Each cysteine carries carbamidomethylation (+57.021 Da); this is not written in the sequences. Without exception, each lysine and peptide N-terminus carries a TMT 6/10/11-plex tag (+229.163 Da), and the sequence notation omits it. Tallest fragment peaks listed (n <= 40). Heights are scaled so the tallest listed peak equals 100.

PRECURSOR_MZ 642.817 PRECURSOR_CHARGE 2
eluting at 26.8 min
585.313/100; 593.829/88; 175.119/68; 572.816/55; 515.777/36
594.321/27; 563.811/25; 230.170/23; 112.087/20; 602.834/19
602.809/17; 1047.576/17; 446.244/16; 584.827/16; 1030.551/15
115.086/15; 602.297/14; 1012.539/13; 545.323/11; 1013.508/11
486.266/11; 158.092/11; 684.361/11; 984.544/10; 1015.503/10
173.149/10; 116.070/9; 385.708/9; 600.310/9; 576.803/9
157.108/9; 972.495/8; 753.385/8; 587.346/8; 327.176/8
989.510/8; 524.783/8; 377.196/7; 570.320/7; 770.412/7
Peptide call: SNRNS[Phospho]IER - 99%
Mods: phosphorylation on S5 | Elemental formula: C45[13C]4H87N17[15N]O20P | Monoisotopic mass: 1283.6186 Da | Matched intensity: 38% | Bond coverage: 2 of 7 | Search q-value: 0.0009 | Source protein: Arginine/serine-rich protein PNISR (PNISR, Q8TF01) | Position in protein: 597-604 | Species: Homo sapiens | Neutral mass: 1283.619 Da | Residues the ladder does not order: S1-R3, N4-E7
Matched peaks:
m/z 112.087: imm(R-NH3)
m/z 157.108: y1-H2O
m/z 158.092: y1-NH3
m/z 175.119: y1
m/z 230.170: tag ion
m/z 385.708: b5-H3PO4 2+
m/z 486.266: y4-H3PO4
m/z 570.320: b3-NH3
m/z 587.346: b3
m/z 593.829: prec-H3PO4 2+
m/z 600.310: y5-H3PO4
m/z 684.361: b4-NH3
m/z 770.412: b5-H3PO4
m/z 1012.539: b7-H3PO4

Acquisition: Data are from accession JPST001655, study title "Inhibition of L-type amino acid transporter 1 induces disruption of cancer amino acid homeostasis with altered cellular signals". The sample was prepared from Homo sapiens. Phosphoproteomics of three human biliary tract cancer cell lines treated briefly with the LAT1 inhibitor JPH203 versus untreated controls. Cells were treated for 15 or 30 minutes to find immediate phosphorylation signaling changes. Digestion enzyme: trypsin. What were the spectra measured on? Q Exactive.